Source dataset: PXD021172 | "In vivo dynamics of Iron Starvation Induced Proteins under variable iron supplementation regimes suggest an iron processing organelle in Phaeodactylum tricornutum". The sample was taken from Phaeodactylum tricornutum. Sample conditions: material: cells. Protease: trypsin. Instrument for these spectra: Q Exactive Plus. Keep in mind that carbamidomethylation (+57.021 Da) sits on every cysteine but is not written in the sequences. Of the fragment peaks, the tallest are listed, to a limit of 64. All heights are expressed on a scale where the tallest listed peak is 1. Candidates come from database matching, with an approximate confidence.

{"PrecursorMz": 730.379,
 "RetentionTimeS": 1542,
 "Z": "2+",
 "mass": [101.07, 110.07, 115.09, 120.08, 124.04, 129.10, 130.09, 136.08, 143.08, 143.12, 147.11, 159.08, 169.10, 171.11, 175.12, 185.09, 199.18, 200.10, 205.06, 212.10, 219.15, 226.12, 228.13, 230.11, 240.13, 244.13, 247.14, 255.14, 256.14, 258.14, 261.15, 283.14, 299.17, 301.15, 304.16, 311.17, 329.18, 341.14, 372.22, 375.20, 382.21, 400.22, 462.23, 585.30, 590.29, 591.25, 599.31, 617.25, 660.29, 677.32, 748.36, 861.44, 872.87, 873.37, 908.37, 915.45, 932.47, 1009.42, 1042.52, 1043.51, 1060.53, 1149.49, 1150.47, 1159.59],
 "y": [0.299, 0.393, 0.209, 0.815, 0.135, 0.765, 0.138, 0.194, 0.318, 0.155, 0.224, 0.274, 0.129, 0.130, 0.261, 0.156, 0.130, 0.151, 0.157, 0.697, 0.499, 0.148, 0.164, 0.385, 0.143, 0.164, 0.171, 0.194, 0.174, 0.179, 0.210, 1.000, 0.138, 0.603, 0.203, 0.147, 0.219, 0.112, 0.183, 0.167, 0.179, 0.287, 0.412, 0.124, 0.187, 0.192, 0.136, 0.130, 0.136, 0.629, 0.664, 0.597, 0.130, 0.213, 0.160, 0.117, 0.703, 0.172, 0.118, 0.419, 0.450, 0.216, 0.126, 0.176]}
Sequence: AASAVQALASQSNNK
Estimated probability: 99%
Mods: none
Chemical formula: C59H102N20O23
Theoretical neutral mass: 1458.7427 Da
Bonds covered: 13 of 14
Organism: Phaeodactylum tricornutum
Residues whose order the peaks leave open: none
Assigned peaks: {"147.11": "y1", "261.15": "y2", "375.20": "y3", "462.23": "y4", "590.29": "y5", "677.32": "y6", "748.36": "y7", "861.44": "y8", "932.47": "y9", "1060.53": "y10", "1159.59": "y11", "143.08": "b2", "230.11": "b3", "301.15": "b4", "400.22": "b5", "599.31": "b7", "129.10": "y1-H2O", "130.09": "y1-NH3", "244.13": "y2-NH3", "660.29": "y6-NH3", "915.45": "y9-NH3", "1042.52": "y10-H2O", "1043.51": "y10-NH3", "212.10": "b3-H2O", "283.14": "b4-H2O", "382.21": "b5-H2O", "115.09": "a2", "372.22": "a5", "143.12": "int AV-CO", "159.08": "int AS", "171.11": "int AV", "200.10": "int QA", "228.13": "int VQ", "240.13": "int SAV-H2O", "258.14": "int SAV", "299.17": "int AVQ", "329.18": "int ASAV", "101.07": "imm. Q"}